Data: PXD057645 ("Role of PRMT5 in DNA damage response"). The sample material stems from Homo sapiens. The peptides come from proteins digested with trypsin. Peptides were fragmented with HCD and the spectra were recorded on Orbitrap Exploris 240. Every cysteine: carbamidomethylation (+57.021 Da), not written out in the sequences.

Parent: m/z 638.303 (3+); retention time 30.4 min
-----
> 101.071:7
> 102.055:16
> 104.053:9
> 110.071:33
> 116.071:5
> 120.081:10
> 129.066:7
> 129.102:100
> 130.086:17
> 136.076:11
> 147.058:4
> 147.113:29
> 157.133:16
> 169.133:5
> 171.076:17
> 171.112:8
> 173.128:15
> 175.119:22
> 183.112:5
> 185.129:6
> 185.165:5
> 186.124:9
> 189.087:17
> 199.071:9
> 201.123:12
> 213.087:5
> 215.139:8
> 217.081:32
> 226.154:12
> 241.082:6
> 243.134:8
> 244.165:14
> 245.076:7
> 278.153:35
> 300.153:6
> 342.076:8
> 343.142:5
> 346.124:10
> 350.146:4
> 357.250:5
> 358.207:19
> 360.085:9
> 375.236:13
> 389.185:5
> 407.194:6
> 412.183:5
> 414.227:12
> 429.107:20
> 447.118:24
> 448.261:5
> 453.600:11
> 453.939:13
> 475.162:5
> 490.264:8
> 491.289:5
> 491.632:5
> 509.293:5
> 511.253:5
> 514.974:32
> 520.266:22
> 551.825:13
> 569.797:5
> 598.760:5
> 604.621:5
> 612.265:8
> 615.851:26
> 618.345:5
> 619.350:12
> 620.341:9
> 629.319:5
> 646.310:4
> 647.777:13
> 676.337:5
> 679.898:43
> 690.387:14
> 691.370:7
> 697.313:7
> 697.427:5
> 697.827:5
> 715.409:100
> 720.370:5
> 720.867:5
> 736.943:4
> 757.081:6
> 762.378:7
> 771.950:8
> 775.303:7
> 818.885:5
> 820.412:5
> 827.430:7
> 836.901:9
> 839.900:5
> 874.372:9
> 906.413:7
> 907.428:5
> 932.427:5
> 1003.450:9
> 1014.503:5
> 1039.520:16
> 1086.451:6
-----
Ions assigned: 147.113 is y1, 278.153 is y2, 407.194 is y3, 619.350 is y5, 690.387 is y6, 827.430 is y7, 414.227 is y7++, 1039.520 is y9, 520.266 is y9++, 569.797 is y10++, 691.370 is y12++, 906.413 is y16++, 604.621 is y16+++, 217.081 is b2, 346.124 is b3, 475.162 is b4, 775.303 is b7, 874.372 is b8, 1086.451 is b10, 612.265 is b11++, 647.777 is b12++, 697.313 is b13++, 129.102 is y1-H2O, 130.086 is y1-NH3, 389.185 is y3-H2O, 511.253 is y9-H2O++, 839.900 is y15-H2O++, 199.071 is b2-H2O, 189.087 is a2, 350.146 is int. PDH, 102.055 is imm. E, 104.053 is imm. M, 110.071 is imm. H
Match: TDEEGKDVPDHAVLEMK [99%]
Modified residues: none | Elemental formula: C80H129N21O31S | Theoretical neutral mass: 1911.8884 Da | Share of listed intensity explained: 41% | Backbone bonds with an ion: 14 of 16 | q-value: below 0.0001 | Protein match: Heterogeneous nuclear ribonucleoprotein U-like protein 1 (HNRNPUL1, Q9BUJ2) | Location: 546-562 | Organism: Homo sapiens | Stretches of unproven order: K6-D7, P9-D10